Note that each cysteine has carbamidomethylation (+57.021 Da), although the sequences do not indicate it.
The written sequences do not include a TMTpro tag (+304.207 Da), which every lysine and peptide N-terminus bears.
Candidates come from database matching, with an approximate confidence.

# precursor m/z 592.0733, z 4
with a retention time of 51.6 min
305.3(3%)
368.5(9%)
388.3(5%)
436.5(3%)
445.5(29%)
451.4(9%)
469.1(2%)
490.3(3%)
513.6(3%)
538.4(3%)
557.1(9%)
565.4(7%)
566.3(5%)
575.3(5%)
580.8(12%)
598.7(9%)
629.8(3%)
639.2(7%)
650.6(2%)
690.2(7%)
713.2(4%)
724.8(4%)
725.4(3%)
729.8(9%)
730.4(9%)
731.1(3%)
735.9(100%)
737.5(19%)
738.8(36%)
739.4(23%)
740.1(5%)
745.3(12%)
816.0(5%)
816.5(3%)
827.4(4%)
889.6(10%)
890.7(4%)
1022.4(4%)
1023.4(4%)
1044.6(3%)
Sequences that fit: {"TCFNCGKPGHFK": "firm, 99%"}
PTMs: only the fixed ones; Chemical formula: C87[13C]21H168N22[15N]6O26S2; Error: -0.5 ppm; Intensity explained: 59%; Order taken from the database: T1-N4, P8-G9
Peak identities:
ion	m/z
y3(2+)	368.5
y5(2+)	445.5
y1	451.4
a2	538.4
y2	598.7
y7(2+)	690.2
b7-18(2+) or b7-17(2+)	730.4
y3	735.9
b7(2+)	738.8
b9(2+)	816.0
b4	827.4
y5	889.6
y5 isotope	890.7
b6	1044.6

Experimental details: The origin of the sample is Mus musculus. Conditions of this sample: material: retina; mixed conditions: nine mouse strains at 4, 12 and 18 months, both sexes, plus pooled carrier channel. The sample was digested using trypsin. Data were collected with CID fragmentation on Orbitrap Eclipse. The fragment scans are low resolution (about ±0.5 m/z).